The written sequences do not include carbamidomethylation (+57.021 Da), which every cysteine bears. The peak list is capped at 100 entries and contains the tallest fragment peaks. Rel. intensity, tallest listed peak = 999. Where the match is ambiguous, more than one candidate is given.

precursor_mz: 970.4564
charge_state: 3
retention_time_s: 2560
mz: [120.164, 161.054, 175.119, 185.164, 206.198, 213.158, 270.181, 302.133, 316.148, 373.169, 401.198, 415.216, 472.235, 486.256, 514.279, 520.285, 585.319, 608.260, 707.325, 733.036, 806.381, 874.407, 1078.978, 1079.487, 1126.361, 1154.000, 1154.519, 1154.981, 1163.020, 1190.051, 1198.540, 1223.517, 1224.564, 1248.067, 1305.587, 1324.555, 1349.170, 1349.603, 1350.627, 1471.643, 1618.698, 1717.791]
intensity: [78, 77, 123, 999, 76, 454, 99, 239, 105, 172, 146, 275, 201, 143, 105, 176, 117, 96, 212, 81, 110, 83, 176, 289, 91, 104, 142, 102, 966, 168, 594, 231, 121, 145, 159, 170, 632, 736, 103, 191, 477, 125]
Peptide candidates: not identified

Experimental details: The protease used was trypsin. Acquisition: HCD on Orbitrap Exploris 480.